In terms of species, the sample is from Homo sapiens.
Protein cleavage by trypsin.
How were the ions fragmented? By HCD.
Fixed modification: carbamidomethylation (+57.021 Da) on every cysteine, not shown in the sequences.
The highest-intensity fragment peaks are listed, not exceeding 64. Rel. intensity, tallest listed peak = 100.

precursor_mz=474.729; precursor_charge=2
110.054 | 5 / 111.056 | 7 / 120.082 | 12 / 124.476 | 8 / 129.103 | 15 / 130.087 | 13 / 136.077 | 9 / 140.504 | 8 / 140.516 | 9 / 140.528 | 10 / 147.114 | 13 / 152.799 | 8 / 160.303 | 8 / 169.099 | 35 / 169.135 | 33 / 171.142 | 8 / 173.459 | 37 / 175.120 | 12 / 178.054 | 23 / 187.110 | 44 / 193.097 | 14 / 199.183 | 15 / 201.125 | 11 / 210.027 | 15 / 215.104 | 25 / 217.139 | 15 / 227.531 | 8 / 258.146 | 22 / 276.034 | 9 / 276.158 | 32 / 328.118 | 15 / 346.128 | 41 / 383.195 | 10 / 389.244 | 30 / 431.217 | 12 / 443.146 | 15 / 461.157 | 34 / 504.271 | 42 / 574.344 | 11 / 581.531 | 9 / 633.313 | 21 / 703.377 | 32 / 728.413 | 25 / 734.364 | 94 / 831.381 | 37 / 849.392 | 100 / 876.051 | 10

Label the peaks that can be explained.
147.114: y1; 276.158: y2; 389.244: y3; 504.271: y4; 633.313: y5; 734.364: y6; 849.392: y7; 215.104: b2; 129.103: y1-H2O; 130.087: y1-NH3; 258.146: y2-H2O; 831.381: y7-H2O; 187.110: a2; 328.118: internal DTE-H2O; 346.128: internal DTE; 461.157: internal DTED

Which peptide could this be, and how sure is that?
VDTEDIEK
Posterior probability: 0.99

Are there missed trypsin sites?
Missed cleavages: none.

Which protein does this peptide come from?
SUMO-activating enzyme subunit 1 (SAE1, Q9UBE0), residues 110 to 117.

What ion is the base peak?
At m/z 849.392 the ion is y7, which denotes the last 7 residues (DTEDIEK), charge 1+.

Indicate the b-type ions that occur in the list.
b2.